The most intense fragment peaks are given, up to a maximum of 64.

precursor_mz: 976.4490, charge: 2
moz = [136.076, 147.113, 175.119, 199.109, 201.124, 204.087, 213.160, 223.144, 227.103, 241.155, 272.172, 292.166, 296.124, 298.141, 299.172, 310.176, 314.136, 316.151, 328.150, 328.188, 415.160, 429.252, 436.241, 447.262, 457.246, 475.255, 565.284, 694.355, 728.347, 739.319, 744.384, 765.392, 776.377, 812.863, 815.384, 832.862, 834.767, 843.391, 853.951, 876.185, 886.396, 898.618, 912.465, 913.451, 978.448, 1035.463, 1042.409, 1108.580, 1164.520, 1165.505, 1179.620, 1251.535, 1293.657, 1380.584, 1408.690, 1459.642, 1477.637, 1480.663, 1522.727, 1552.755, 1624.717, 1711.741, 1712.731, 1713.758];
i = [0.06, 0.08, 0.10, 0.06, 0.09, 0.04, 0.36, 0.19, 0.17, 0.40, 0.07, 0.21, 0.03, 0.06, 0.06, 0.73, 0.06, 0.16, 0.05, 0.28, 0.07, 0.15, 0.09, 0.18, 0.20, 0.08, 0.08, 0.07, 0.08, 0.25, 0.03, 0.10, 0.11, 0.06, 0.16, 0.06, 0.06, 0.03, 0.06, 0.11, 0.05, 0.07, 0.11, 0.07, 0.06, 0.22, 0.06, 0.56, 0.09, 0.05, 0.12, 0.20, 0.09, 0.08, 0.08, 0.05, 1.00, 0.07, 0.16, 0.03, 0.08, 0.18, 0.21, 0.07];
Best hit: (+26.02)-ITSFPESEGYSYETSTK
Confidence: 0.85
PTMs: an acetaldehyde adduct on the N-terminus
Theoretical neutral mass: 1950.8735 Da
Error: +5.1 ppm
Intensity explained: 64%
Cleavages seen: 13 of 16
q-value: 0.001
Protein: Microtubule-associated protein 1B (MAP1B, P46821)
Position in protein: 2014-2030
Species: Homo sapiens
Order taken from the database: I1-T2, T14-T16
Fragment ions: 136.076 is Imm-Y | 147.113 is y1 | 199.109 is int. PE-CO | 213.160 is a2 | 223.144 is b2-H2O | 227.103 is int. PE | 241.155 is b2 | 296.124 is int. PES-H2O | 310.176 is b3-H2O | 314.136 is int. PES | 328.188 is b3 | 436.241 is y4 | 447.262 is a4 | 457.246 is b4-H2O | 475.255 is b4 | 565.284 is y5 | 728.347 is y6 | 739.319 is y13++ | 812.863 is y14++ | 815.384 is y7 | 978.448 is y8 | 1035.463 is y9 | 1164.520 is y10 | 1251.535 is y11 | 1380.584 is y12 | 1459.642 is y13-H2O | 1477.637 is y13 | 1624.717 is y14 | 1711.741 is y15 | 1712.731 is y15 isotope

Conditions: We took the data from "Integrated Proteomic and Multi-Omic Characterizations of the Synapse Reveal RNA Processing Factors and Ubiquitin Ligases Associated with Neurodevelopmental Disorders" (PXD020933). Organisms in this study: Homo sapiens and Mus musculus. The sample: strain: hiPSC-derived induced neurons; material: induced neurons; time: 3 weeks; extract: postsynaptic density fraction. Peptides were generated by digestion with trypsin. MS2 spectra: HCD, acquired on Q Exactive.